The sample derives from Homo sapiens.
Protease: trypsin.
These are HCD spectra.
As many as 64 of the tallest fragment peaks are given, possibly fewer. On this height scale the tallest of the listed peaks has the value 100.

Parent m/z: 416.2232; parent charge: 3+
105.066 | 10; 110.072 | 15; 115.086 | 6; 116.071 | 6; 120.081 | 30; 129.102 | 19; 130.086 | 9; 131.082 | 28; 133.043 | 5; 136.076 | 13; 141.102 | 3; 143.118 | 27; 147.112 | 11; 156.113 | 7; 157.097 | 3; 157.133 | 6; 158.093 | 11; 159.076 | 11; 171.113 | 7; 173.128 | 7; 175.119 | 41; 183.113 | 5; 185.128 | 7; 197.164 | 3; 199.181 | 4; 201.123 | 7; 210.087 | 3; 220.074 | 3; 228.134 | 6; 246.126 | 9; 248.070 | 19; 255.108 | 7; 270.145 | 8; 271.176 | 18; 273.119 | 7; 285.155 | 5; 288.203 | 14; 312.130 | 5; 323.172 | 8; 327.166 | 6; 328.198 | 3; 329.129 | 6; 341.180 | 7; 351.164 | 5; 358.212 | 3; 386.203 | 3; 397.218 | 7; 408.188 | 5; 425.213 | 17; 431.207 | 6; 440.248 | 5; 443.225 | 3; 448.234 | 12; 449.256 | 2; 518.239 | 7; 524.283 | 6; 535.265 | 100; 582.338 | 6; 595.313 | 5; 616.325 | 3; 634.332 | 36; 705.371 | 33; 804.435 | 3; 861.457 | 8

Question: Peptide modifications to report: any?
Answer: Yes, this peptide has carbamidomethylation on C11.

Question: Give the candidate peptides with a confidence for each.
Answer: SAGGIGVAVSC(+57.02)IR [firm]

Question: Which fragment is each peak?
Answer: 129.102 = int GV-CO, 131.082 = a2, 133.043 = immonium C(cam), 143.118 = int GI-CO, 157.097 = int GV, 158.093 = y1-NH3, 159.076 = b2, 171.113 = int GI, 175.119 = y1, 220.074 = int SC(+57.02)-CO, 228.134 = int GGI, 248.070 = int SC(+57.02), 255.108 = b4-H2O, 271.176 = y2-NH3, 273.119 = b4, 285.155 = int GGIG, 288.203 = y2, 386.203 = b5, 425.213 = b6-H2O, 431.207 = y3-NH3, 443.225 = b6, 448.234 = y3, 518.239 = y4-NH3, 524.283 = b7-H2O, 535.265 = y4, 595.313 = b8-H2O, 616.325 = y5-H2O, 634.332 = y5, 705.371 = y6, 804.435 = y7, 861.457 = y8

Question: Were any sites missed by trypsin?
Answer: No, none.

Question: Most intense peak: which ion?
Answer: The identity of the m/z 535.265 peak is y4: the last 4 residues (SCIR), charge 1+.

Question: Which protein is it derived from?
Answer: Ribonucleoside-diphosphate reductase large subunit (RRM1, P23921), residues 244 to 256.

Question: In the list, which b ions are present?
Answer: b2, b4, b5 and b6.